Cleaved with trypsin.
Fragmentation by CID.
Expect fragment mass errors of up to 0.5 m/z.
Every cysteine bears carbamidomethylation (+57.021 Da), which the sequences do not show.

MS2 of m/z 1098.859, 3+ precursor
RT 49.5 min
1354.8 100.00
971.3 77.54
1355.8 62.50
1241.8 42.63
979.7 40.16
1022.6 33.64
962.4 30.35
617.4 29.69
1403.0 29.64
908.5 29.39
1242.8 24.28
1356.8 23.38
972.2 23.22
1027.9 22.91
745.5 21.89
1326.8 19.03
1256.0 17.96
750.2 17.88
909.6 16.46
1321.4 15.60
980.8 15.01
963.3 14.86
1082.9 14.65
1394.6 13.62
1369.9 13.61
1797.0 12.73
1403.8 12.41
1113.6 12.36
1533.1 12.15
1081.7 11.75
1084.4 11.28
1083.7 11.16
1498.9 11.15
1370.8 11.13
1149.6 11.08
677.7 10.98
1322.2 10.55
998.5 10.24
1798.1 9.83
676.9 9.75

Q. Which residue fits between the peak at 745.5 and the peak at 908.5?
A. Gap: 163.0 | Match: tyrosine (Y) | Residue mass: 163.1

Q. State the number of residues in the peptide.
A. The peptide is 27 residues long.

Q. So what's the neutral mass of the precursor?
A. The expression (m/z − 1.00728) × 3 evaluates to 3293.555 Da.

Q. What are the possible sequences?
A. TEFLYMGRDQLPTEDEQFDAYKTVLER (secure)

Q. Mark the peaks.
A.
y5: 617.4
y6: 745.5
y12 2+: 750.2
y7: 908.5
y7 M+1: 909.6
y16 2+: 971.3
y8: 979.7
y8 M+1: 980.8
b8: 998.5
y25 3+: 1022.6
y17 2+ or b17 2+: 1027.9
b9: 1113.6
y10: 1241.8
y10 M+1: 1242.8
y21 2+: 1256.0
y22 2+: 1321.4
a11: 1326.8
b11: 1354.8
b11 M+1: 1355.8
y11: 1369.9
y11 M+1: 1370.8
y23 2+: 1403.0
y12: 1498.9
y25 2+: 1533.1
b15: 1797.0
b15 M+1: 1798.1